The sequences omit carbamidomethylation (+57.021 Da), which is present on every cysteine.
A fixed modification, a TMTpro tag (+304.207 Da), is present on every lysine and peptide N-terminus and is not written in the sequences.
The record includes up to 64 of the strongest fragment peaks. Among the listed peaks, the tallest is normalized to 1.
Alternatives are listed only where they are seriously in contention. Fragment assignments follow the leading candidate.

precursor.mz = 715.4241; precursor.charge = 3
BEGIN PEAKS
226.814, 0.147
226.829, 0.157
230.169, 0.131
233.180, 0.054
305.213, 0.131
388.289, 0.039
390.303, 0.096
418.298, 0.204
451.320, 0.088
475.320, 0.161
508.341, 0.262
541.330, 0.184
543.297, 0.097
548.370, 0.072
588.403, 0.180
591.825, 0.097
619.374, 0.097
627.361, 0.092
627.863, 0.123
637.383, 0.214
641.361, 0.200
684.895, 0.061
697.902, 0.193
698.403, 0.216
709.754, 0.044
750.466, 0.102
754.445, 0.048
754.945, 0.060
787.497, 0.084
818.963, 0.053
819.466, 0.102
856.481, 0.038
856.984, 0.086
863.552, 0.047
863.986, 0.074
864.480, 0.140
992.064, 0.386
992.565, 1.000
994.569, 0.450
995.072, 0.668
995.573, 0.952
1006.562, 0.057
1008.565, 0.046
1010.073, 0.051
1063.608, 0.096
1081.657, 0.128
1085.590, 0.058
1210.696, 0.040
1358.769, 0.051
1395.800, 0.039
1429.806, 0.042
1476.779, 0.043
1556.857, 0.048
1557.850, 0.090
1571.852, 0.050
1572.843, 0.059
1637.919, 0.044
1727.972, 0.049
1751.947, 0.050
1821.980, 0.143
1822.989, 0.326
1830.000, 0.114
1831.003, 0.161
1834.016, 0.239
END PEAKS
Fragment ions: no assignments
Hits: no confident match
Measured neutral mass: 2143.250 Da

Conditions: Proteins were subjected to digestion with trypsin. The peptides were measured on Orbitrap Fusion Lumos.